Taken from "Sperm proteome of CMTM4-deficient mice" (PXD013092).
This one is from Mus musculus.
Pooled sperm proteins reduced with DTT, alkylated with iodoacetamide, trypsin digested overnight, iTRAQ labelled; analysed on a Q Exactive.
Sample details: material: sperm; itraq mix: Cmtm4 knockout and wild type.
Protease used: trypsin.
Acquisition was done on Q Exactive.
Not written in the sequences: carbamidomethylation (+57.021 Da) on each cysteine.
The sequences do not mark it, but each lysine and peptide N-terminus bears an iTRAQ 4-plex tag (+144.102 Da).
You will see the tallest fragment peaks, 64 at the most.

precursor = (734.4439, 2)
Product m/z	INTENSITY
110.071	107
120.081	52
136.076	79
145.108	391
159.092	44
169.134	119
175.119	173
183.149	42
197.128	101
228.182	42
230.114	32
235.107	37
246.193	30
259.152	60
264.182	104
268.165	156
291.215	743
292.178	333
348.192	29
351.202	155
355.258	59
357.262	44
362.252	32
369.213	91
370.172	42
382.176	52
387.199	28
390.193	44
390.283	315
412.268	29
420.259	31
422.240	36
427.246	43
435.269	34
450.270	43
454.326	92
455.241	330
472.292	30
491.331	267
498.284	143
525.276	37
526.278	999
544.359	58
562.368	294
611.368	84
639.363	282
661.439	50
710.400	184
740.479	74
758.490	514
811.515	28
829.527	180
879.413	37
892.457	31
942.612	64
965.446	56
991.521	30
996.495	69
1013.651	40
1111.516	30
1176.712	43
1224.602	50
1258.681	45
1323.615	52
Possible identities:
1) FYALAPVATVK [99%]
Intensity explained: 78%
Cleavages seen: 10 of 10
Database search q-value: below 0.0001
Organism: Mus musculus
Matched peaks:
120.081,imm F
136.076,imm Y
145.108,whole tag
169.134,internal PV-CO
197.128,internal PV
235.107,internal YA
264.182,a1
268.165,internal APV
291.215,y1
292.178,b1
348.192,internal YAL
369.213,internal PVAT
390.283,y2
427.246,a2
455.241,b2
491.331,y3
498.284,a3
526.278,b3
544.359,y4-H2O
562.368,y4
611.368,a4
639.363,b4
661.439,y5
710.400,b5
740.479,y6-H2O
758.490,y6
811.515,y7-H2O
829.527,y7
942.612,y8
1013.651,y9
1176.712,y10